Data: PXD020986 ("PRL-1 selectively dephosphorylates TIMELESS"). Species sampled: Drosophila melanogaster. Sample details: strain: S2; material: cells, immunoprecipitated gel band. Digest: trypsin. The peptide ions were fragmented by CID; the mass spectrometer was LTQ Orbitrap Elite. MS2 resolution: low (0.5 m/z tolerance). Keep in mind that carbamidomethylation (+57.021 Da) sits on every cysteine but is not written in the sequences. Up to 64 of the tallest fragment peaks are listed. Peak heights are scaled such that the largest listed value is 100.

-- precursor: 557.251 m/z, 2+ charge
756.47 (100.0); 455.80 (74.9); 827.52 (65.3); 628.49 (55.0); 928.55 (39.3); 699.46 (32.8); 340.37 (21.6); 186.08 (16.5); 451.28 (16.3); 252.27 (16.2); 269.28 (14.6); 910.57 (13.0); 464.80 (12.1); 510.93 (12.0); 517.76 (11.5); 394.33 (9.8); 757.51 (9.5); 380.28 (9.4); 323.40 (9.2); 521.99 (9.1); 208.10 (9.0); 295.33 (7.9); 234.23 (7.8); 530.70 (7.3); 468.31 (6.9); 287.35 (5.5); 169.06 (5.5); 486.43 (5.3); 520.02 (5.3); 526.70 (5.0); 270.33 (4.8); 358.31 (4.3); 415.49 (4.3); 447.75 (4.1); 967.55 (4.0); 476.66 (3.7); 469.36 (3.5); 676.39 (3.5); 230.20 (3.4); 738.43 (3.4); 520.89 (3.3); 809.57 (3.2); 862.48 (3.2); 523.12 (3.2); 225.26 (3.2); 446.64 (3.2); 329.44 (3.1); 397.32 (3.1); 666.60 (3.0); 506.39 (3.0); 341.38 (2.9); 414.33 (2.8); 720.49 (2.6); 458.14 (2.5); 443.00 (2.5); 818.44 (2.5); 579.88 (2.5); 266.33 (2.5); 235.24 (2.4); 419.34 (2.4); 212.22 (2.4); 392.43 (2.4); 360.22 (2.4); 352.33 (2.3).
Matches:
1) GQTAGASFCSK (0.99)
Formula: C45H72N14O17S; Explained intensity: 72%; Cleavages seen: 8 of 10; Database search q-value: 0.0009; Protein: Period circadian protein (per, P07663); Neutral mass: 1112.487 Da
Identified fragments:
  234.23 y2
  394.33 y3
  628.49 y5
  699.46 y6
  756.47 y7
  827.52 y8
  414.33 y8^2
  928.55 y9
  464.80 y9^2
  186.08 b2
  287.35 b3
  358.31 b4
  486.43 b6
  720.49 b8
  967.55 b10
  738.43 y7-H2O
  809.57 y8-H2O
  910.57 y9-H2O
  455.80 y9-H2O^2
  269.28 b3-H2O
  340.37 b4-H2O
  397.32 b5-H2O
  468.31 b6-H2O
  862.48 b9-H2O
  757.51 y7 M+1